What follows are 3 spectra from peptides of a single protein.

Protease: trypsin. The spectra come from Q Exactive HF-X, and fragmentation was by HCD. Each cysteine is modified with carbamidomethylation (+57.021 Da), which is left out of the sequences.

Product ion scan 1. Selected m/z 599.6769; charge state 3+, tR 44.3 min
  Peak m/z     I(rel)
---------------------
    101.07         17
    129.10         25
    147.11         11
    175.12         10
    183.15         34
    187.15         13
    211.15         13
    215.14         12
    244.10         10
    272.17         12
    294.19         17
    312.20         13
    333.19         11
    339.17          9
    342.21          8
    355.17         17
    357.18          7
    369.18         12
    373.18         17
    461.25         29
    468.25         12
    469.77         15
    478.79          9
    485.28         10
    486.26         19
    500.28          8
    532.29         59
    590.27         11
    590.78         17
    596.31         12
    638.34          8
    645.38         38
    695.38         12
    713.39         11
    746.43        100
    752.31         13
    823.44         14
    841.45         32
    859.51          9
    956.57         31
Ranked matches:
#1 ENLKEVQPLTLAQASR, secure
Peak annotations: 101.07 = Q immonium; 175.12 = y_1; 183.15 = int. PL-28; 187.15 = int. LT-28; 211.15 = int. PL; 215.14 = int. LT; 244.10 = b_2; 294.19 = int. PLT-18; 312.20 = int. PLT; 333.19 = y_3; 339.17 = b_3-18; 357.18 = b_3; 461.25 = y_4; 468.25 = b_4-17; 478.79 = y_9^2; 485.28 = b_4; 532.29 = y_5; 596.31 = b_5-18; 645.38 = y_6; 695.38 = b_6-18; 713.39 = b_6; 746.43 = y_7; 823.44 = b_7-18; 841.45 = b_7; 859.51 = y_8; 956.57 = y_9

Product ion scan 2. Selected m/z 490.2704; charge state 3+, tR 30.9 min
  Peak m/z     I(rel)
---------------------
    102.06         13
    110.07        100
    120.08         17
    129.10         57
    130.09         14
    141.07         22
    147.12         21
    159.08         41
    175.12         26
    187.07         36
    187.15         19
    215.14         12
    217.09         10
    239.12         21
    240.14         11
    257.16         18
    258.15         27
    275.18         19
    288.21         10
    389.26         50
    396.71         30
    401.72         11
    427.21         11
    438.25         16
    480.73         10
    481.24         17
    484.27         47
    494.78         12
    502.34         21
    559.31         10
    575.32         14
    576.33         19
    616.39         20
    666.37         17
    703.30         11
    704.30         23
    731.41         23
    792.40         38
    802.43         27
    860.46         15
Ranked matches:
#1 HTIEKEDNITLR, secure
Peak annotations: 102.06 = E immonium; 110.07 = H immonium; 175.12 = y_1; 187.15 = int. TI-28; 215.14 = int. TI; 239.12 = b_2; 240.14 = int. EK-18; 258.15 = int. EK; 288.21 = y_2; 389.26 = y_3; 427.21 = b_7^2; 484.27 = p-18^3; 494.78 = y_8^2; 502.34 = y_4; 559.31 = y_9^2; 616.39 = y_5; 666.37 = y_11^2; 731.41 = y_6; 860.46 = y_7

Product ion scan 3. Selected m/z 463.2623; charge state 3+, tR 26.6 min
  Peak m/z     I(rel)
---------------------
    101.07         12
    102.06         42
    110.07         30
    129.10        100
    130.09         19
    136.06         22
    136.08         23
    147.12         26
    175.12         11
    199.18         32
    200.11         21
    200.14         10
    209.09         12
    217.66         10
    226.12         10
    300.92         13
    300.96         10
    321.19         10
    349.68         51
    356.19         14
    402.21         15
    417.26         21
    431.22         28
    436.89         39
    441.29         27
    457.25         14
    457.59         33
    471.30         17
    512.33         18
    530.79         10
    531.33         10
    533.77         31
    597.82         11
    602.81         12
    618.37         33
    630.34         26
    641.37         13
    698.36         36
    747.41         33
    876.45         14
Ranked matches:
#1 KAQIAEESDRLK, secure
Peak annotations: 101.07 = Q immonium; 102.06 = E immonium; 129.10 = y_1-18; 130.09 = y_1-17; 147.12 = y_1; 200.14 = b_2; 321.19 = b_6^2; 441.29 = b_4; 457.25 = p-18^3; 457.59 = p-17^3; 512.33 = b_5; 530.79 = y_9^2; 531.33 = y_4; 618.37 = y_5; 630.34 = y_11^2; 641.37 = b_6; 747.41 = y_6; 876.45 = y_7

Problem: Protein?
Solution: tRNA uridine 5-carboxymethylaminomethyl modification enzyme MnmG (trmF, A0A1D2KGJ1, Brochothrix thermosphacta).

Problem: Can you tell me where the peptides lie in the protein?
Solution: HTIEKEDNITLR (112-123), KAQIAEESDRLK (471-482), ENLKEVQPLTLAQASR (588-603).

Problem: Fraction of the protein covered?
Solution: 40 of 631 residues; coverage 6%.